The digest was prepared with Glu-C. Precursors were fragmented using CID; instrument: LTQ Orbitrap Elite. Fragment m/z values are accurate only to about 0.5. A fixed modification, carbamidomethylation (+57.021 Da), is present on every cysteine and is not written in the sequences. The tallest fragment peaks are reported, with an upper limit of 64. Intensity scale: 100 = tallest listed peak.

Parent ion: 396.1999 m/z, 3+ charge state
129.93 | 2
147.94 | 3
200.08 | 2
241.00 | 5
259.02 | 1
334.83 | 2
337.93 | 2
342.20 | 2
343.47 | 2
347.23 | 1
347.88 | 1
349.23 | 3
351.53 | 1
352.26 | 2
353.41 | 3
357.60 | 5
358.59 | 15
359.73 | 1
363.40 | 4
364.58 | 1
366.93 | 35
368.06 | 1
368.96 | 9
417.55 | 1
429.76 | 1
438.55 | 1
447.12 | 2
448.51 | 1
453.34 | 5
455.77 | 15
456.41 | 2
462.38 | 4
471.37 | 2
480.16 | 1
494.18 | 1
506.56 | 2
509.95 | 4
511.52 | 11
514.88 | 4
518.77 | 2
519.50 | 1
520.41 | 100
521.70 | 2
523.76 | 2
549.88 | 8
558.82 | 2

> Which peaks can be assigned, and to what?
147.94 [y1]; 358.59 [y8^3]; 334.83 [b5^2]; 455.77 [b7^2]; 520.41 [b8^2]; 511.52 [b8-H2O^2]

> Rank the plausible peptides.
{"NLRFHIEEE": "95%"}

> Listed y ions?
y1 and y8.

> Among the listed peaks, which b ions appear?
b5, b7 and b8.

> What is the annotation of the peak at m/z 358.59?
The peak at m/z 358.59 is y8^3: the last 8 residues (LRFHIEEE), charge 3+.